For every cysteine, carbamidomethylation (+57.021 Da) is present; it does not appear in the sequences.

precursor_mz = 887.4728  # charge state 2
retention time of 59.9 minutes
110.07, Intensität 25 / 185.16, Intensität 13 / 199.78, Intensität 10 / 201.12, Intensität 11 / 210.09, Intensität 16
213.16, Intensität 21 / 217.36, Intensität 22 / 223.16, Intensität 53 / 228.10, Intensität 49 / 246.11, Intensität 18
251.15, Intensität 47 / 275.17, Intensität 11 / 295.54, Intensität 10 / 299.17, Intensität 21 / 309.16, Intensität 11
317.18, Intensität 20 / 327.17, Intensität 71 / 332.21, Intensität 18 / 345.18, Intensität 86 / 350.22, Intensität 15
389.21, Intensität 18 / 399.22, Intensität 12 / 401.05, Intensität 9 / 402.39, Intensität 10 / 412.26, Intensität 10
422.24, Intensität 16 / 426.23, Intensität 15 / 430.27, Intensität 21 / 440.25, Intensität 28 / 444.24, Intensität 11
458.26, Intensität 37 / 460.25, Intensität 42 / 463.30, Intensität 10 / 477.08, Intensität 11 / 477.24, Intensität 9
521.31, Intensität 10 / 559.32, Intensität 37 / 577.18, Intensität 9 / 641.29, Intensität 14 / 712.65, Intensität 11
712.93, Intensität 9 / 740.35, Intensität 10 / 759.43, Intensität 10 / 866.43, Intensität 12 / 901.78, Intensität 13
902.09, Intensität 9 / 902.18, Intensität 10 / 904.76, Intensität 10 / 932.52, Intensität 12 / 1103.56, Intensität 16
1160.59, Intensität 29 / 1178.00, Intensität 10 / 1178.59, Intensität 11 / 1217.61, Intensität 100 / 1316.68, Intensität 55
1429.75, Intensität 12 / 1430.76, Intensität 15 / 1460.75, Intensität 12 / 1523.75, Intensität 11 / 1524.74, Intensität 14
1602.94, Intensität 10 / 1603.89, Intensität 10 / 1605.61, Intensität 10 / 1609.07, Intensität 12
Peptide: GSTVIVGGGDTATVVANAGK
Match probability: 99%
Modifications: none
Molecular formula: C74H128N22O28
Precursor error: +2.4 ppm
Matched intensity: 53%
Backbone bonds with an ion: 11 of 19
Protein: Phosphoglycerate kinase (A0A0F7SEK8)
Position in protein: 367-386
Organism: Phaffia rhodozyma
Measured neutral mass: 1772.931 Da
Stretches of unproven order: G1-T3, G9-A12, T13-V14, A18-K20
Ion assignments:
ion	m/z
y3	275.17
y4	389.21
y5	460.25
y6	559.32
y8	759.43
y12	1103.56
y13	1160.59
y14	1217.61
y15	1316.68
b3	246.11
b4	345.18
b5	458.26
b3-H2O	228.10
b4-H2O	327.17
b5-H2O	440.25
a4	317.18
a5	430.27
int. VI-CO	185.16
int. TV	201.12
int. VI	213.16

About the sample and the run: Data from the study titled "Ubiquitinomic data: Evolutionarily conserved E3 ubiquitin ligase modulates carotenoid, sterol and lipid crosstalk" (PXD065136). Species: Phaffia rhodozyma. Sample details: strain: CBS 6938; material: cells; time: 12 h culture; extract: K-ε-GG ubiquitin remnant peptide enrichment. Digestion enzyme: trypsin. The fragmentation method was HCD, and the measurements were made on Q Exactive HF-X.